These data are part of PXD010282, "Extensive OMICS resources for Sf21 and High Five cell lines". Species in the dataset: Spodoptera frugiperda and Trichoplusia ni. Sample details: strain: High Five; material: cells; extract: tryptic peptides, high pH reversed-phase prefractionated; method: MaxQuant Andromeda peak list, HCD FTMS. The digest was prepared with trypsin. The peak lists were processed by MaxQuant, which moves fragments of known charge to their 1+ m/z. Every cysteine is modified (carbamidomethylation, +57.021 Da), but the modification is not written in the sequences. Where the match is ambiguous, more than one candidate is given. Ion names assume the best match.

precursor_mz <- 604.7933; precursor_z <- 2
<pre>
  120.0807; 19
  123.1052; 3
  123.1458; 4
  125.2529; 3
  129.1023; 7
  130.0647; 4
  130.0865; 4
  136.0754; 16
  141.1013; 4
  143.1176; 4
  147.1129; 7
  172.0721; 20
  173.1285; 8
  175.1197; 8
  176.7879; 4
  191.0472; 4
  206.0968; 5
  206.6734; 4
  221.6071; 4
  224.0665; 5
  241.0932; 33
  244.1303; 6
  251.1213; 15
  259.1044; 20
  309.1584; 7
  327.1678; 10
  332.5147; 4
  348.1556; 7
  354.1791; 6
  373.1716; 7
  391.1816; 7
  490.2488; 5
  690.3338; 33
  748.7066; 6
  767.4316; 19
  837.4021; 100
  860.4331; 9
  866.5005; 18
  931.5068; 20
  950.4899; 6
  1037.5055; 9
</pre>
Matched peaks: 147.1129 (y1), 391.1816 (y3), 490.2488 (y4), 690.3338 (y6), 837.4021 (y7), 950.4899 (y8), 1037.5055 (y9), 172.0721 (b2), 259.1044 (b3), 129.1023 (y1-H2O), 130.0865 (y1-NH3), 244.1303 (y2-H2O), 373.1716 (y3-H2O), 241.0932 (b3-H2O), 354.1791 (b4-H2O), 348.1556 (internal-FAE), 120.0807 (imm F)
Putative peptide: GNSIFAEVEDK
P(correct): 99%
Chemical formula: C52H81N13O20
Matched intensity: 61%
Bond coverage: 7 of 10
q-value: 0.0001
Residues the ladder does not order: G1-N2, A6-E7, E9-D10